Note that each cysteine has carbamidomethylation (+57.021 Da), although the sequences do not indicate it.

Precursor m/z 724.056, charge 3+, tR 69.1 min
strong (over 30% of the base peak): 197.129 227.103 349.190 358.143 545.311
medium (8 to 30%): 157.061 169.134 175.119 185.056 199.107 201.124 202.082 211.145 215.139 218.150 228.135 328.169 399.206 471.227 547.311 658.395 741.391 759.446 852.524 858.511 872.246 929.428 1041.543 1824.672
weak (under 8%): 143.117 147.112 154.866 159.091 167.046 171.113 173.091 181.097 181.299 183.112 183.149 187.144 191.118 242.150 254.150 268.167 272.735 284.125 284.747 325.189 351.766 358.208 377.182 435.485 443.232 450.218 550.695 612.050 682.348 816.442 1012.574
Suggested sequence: SNPEMIKEIQAAVTIPVMAK (90%)
PTMs: none
Molecular formula: C95H164N24O29S2
Bonds covered: 8 of 19
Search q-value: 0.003
Organism: Madurella mycetomatis
Neutral mass: 2169.146 Da
Residues whose order the peaks leave open: S1-N2, P3-A12, P16-V17
What each peak is:
| m/z | ion |
|---|---|
| 545.311 | y5 |
| 349.190 | y3 |
| 358.143 | internal PEM |
| 328.169 | internal PVM |
| 759.446 | y7 |
| 202.082 | b2 |
| 399.206 | internal PVMA |
| 218.150 | y2 |
| 201.124 | y2-NH3 |
| 471.227 | internal PEMI |
| 185.056 | b2-NH3 |
| 658.395 | y6 |
| 858.511 | y8 |
| 242.150 | internal AAV |
| 147.112 | y1 |

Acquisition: Origin (species): Madurella mycetomatis. Experimental condition: strain: MM55; material: mycelia; treatment: iron limitation; time: 7 days; medium: iron-deplete yeast nitrogen base with glucose and glutamine, pH 6.5; extract: SDS lysate, FASP tryptic digest. Proteolytic enzyme: trypsin. The spectra come from Q Exactive, and fragmentation was by HCD.